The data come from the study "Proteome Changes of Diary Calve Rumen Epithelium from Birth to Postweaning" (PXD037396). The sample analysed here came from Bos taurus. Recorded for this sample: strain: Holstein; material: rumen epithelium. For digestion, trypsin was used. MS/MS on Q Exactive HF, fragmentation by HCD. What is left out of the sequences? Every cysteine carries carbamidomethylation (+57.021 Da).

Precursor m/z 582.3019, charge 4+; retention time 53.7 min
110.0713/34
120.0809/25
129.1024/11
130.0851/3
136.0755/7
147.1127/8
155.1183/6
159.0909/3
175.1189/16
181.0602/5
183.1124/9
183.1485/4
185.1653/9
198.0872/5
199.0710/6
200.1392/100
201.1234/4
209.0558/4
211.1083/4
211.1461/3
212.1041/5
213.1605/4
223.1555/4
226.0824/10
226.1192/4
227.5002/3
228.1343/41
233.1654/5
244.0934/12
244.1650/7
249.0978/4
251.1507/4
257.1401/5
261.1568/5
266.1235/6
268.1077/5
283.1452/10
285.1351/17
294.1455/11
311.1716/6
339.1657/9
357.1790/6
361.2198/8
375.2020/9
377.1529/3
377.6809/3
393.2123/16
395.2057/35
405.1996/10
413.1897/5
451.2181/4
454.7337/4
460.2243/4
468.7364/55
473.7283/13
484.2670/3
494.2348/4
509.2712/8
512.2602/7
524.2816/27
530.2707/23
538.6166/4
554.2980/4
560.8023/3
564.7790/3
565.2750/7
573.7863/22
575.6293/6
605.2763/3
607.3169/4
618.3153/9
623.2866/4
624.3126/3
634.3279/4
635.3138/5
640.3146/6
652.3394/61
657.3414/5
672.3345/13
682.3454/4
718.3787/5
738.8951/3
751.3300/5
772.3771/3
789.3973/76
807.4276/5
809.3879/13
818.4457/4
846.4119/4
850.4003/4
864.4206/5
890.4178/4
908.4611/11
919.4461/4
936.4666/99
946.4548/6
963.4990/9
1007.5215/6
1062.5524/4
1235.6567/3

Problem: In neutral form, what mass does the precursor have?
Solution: (m/z − 1.00728) × 4 = 2325.178 Da.

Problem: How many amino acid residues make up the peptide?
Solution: Length: 19 residues.

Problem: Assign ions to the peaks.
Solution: 147.1127: y1 +K, 261.1568: y2 +N, 509.2712: y4 +TF, 672.3345: y5 +Y, 809.3879: y6 +H, 405.1996: y6²⁺, 908.4611: y7 +V, 454.7337: y7²⁺, 1007.5215: y8 +V, 560.8023: y9²⁺ +I, 1235.6567: y10 +D, 618.3153: y10²⁺, 682.3454: y11²⁺ +Q, 738.8951: y12²⁺ +I, 807.4276: y13²⁺ +H, 538.6166: y13³⁺, 624.3126: y15³⁺ +EQ, 657.3414: y16³⁺ +V, 244.0934: b2 +EN, 357.1790: b3 +L, 850.4003: b7, 963.4990: b8 +I, 640.3146: b16³⁺, 129.1024: y1-H2O, 130.0851: y1-NH3, 226.0824: b2-H2O, 339.1657: b3-H2O, 946.4548: b8-NH3, 473.7283: b8-NH3²⁺, 494.2348: internal-VEQH, 110.0713: Imm-H, 120.0809: Imm-F, 136.0755: Imm-Y

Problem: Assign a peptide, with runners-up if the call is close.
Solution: ENLVEQHIQDIVVHYTFNK [almost certain, 99%]